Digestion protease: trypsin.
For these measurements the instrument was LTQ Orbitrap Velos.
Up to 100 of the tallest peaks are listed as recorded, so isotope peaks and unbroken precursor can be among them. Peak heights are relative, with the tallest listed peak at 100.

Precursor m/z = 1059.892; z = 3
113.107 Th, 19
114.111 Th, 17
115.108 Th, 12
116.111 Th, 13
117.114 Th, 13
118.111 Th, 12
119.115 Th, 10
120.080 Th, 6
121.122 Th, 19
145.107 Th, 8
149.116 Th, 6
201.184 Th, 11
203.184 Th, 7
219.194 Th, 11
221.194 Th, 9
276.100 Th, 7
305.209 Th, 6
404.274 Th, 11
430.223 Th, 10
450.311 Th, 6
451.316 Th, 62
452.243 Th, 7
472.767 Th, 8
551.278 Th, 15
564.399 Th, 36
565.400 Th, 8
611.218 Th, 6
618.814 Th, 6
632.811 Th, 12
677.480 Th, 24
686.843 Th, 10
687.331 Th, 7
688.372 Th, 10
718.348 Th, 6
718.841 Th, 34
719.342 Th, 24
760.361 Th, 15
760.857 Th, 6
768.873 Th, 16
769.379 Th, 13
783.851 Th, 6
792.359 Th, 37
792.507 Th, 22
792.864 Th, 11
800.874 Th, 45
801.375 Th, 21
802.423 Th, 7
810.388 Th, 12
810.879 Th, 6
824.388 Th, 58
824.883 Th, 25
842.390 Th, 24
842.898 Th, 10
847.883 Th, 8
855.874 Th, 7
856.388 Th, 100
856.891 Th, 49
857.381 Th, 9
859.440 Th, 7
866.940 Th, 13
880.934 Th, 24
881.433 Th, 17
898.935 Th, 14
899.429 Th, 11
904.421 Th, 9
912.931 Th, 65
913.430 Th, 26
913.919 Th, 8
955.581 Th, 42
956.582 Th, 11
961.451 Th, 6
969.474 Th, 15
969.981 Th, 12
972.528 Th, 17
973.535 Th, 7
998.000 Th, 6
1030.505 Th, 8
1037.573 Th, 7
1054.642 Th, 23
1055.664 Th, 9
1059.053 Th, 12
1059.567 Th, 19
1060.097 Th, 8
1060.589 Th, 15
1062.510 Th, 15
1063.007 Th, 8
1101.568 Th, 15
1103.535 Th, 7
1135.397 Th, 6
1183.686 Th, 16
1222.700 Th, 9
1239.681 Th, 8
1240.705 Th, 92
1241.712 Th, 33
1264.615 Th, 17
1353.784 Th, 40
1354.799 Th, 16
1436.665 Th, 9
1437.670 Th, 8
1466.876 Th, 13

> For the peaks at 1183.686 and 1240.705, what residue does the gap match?
A difference of 57.019 is observed; it matches glycine (G), residue mass 57.021.

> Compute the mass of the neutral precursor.
Result 3176.654 Da; calc: (m/z − 1.00728) × 3.

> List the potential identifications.
(+304.21)-M(+15.99)VHNGIEYGDM(+15.99)QLIGEVYDILK(+304.21) - 99%

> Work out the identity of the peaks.
451.316 -> y1, 564.399 -> y2, 677.480 -> y3, 792.507 -> y4, 955.581 -> y5, 1054.642 -> y6, 1183.686 -> y7, 1240.705 -> y8, 1353.784 -> y9, 1466.876 -> y10, 452.243 -> b1, 688.372 -> b3, 802.423 -> b4, 859.440 -> b5, 430.223 -> b5++, 972.528 -> b6, 1101.568 -> b7, 551.278 -> b7++, 1264.615 -> b8, 632.811 -> b8++, 1436.665 -> b10, 718.841 -> b10++, 792.359 -> b11++, 856.388 -> b12++, 912.931 -> b13++, 969.474 -> b14++, 998.000 -> b15++, 1062.510 -> b16++, 1222.700 -> y8-H2O, 1037.573 -> b7-CH4SO, 783.851 -> b11-NH3++, 847.883 -> b12-NH3++, 904.421 -> b13-NH3++, 1103.535 -> b17-NH3++, 276.100 -> int(M(+15.99)Q), 113.107 -> reporter, 114.111 -> reporter, 115.108 -> reporter, 116.111 -> reporter, 117.114 -> reporter, 118.111 -> reporter, 119.115 -> reporter, 121.122 -> reporter, 565.400 -> y2 isotope, 719.342 -> b10++ isotope, 792.864 -> b11++ isotope, 856.891 -> b12++ isotope, 913.430 -> b13++ isotope, 956.582 -> y5 isotope, 969.981 -> b14++ isotope, 973.535 -> b6 isotope, 1063.007 -> b16++ isotope, 1241.712 -> y8 isotope, 1354.799 -> y9 isotope, 1437.670 -> b10 isotope

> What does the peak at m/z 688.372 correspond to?
Peak at m/z 688.372, assigned b3: the first 3 residues (MVH), charge 1+.

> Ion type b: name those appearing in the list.
b1, b3, b4, b5, b6, b7, b8, b10, b11, b12, b13, b14, b15 and b16.

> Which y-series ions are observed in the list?
y1, y2, y3, y4, y5, y6, y7, y8, y9 and y10.